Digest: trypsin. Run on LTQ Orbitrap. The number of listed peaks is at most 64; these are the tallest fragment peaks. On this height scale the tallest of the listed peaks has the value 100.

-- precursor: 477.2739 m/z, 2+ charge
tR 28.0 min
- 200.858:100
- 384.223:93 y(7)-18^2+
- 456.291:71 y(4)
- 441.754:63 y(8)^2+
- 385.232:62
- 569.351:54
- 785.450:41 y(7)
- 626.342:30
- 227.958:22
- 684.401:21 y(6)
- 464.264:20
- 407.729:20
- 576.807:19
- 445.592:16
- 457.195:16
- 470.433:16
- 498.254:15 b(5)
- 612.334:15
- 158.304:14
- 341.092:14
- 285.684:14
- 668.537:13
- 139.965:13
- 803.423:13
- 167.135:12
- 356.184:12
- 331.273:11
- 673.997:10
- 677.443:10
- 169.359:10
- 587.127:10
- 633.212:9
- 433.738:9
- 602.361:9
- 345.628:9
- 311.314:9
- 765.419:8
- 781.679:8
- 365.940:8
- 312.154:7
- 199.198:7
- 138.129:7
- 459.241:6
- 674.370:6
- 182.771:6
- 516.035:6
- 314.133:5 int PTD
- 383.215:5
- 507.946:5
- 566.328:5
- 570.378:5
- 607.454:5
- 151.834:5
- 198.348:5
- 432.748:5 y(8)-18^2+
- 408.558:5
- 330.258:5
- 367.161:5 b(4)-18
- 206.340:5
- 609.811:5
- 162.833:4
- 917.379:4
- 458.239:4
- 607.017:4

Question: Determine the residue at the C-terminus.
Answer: R (arginine).

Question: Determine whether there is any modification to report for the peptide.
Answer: Modifications to report: none.

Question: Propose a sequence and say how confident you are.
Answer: APTDLAPLR [confident]

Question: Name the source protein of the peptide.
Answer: Inter-alpha-trypsin inhibitor heavy chain H4-like (A0A8R2HM57), residues 307 to 315; it is shared, with other genes numbering 3.

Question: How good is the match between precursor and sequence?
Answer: Theoretical m/z = 477.2744, thus error = -1.0 ppm.

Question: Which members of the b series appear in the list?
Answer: b5.

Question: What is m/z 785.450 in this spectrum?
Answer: The annotation at m/z 785.450 is y(7), which stands for the last 7 residues (TDLAPLR), charge 1+.